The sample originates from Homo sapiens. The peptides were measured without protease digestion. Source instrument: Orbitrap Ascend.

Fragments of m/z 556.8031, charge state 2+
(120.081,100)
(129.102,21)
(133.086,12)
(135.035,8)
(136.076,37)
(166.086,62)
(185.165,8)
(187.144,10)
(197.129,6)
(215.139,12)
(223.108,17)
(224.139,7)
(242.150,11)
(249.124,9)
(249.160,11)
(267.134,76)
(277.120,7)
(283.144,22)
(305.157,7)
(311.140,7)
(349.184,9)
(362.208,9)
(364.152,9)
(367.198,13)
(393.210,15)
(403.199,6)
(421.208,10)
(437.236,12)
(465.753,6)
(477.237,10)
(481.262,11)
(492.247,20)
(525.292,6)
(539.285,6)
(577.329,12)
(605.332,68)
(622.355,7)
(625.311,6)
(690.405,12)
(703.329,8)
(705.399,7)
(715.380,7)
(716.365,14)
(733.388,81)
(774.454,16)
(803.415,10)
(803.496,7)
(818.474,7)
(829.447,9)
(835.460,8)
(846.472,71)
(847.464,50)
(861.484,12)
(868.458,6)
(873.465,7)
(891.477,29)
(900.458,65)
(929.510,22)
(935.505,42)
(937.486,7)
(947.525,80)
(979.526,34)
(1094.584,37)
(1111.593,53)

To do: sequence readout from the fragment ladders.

With m/z 556.8031 and charge 2+, the precursor has a neutral mass of 1111.592 Da.

b ions in order from the N-terminus, measured from a proton (1.007):
b? 421.208: +420.201 = a stretch of undetermined residues
b? 492.247: +71.039 = A
b? 605.332: +113.085 = L/I
b? 733.388: +128.056 = Q
b? 846.472: +113.084 = L/I
b? 947.525: +101.053 = T
MH+ - H2O - last b ion: 147.06 = F

Putting the steps together: {420.201}ALQLTF. This is not a full sequence. L stands for leucine or isoleucine, which have the same mass.

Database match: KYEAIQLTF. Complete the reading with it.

KYE accounts for the 420.201 gap (calc. 420.201).
Whole peptide: calculated 1111.591 Da, measured 1111.592.

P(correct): 0.99
Annotation: 166.086 is y1+ | 267.134 is y2+ | 421.208 is b3+ | 492.247 is b4+ | 605.332 is b5+ | 733.388 is b6+ | 367.198 is b6++ | 846.472 is b7+ | 947.525 is b8+ | 249.124 is y2-H2O+ | 362.208 is y3-H2O+ | 403.199 is b3-H2O+ | 715.380 is b6-H2O+ | 716.365 is b6-NH3+ | 829.447 is b7-NH3+ | 929.510 is b8-H2O+ | 465.753 is b8-NH3++ | 393.210 is a3+ | 818.474 is a7+ | 187.144 is internal-LT-CO | 197.129 is internal-LT-H2O | 215.139 is internal-LT | 242.150 is internal-IQ | 364.152 is internal-YEA | 477.237 is internal-YEAI | 120.081 is F immonium | 136.076 is Y immonium